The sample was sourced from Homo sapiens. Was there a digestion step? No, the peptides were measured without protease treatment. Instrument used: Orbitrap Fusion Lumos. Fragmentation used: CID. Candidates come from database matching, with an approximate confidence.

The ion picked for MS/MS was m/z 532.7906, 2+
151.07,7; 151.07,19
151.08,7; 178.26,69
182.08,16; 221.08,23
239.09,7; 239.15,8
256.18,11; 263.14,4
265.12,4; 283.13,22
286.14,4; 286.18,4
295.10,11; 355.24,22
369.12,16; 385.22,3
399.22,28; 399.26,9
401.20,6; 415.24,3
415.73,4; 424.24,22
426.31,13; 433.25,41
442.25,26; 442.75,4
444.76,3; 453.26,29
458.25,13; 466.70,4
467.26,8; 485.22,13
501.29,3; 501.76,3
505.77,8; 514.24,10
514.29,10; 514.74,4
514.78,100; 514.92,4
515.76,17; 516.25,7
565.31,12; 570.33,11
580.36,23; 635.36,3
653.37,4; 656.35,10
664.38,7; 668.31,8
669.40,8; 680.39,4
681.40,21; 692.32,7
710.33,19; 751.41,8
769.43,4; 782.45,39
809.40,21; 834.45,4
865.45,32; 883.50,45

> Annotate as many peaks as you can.
* 182.08 = y1
* 283.13 = y2
* 485.22 = y4
* 710.33 = y6
* 809.40 = y7
* 256.18 = b2
* 355.24 = b3
* 580.36 = b5
* 681.40 = b6
* 782.45 = b7
* 883.50 = b8
* 442.25 = b8(2+)
* 265.12 = y2-H2O
* 692.32 = y6-H2O
* 239.15 = b2-NH3
* 664.38 = b6-NH3
* 433.25 = b8-H2O(2+)

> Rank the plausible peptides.
VRVPQTTTY
Confidence in the match: 99%
Competing matches: none found
Apparently also in the isolation window: AQNSVRLNY [z=2] - y4 565.31, b6 656.35, y6 751.41, b7 769.43, y7 865.45